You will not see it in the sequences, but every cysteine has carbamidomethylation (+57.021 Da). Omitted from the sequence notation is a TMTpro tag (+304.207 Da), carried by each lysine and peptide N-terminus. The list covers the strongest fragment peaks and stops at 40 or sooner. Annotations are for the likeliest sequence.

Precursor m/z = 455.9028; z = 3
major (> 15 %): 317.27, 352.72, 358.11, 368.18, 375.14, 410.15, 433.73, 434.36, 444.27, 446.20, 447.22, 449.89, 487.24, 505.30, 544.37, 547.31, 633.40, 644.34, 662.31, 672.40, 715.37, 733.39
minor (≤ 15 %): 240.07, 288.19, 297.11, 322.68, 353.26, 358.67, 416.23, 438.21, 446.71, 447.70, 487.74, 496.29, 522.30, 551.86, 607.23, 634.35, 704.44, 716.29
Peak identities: b4++ = 352.72; y3 = 375.14; b5++ = 410.15; b1 = 434.36; y4 = 446.20; b7-H2O++ or b2-H2O = 487.24; b7++ = 496.29; b2 = 505.30; y5 = 547.31; b3 = 633.40; b3 13C = 634.35; y6 = 662.31; b4 = 704.44; y7 = 733.39
Top candidate: EAQADTAEAR
Probability correct: 99%
Mods: only the fixed ones
Calculated mass: 1364.6857 Da
Precursor mass error: +0.7 ppm
Share of listed intensity explained: 37%
Bond coverage: 7 of 9
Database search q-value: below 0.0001
From protein: PRL2-23 (KY5_2561, A0A291Q796)
Precursor neutral mass: 1364.687 Da
Residues whose order the peaks leave open: E8-R10

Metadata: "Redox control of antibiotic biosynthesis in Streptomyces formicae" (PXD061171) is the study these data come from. Sample source (organism): Streptomyces formicae. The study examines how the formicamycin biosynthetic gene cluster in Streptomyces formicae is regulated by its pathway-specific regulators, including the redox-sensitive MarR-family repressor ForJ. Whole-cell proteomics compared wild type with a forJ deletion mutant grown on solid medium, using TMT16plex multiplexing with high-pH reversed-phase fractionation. Sample conditions: material: whole-cell biomass; medium: SFM agar; time: 5 days growth. The enzyme used for digestion was trypsin. Run on Orbitrap Eclipse, fragmented with CID. Fragment m/z values are accurate only to about 0.5.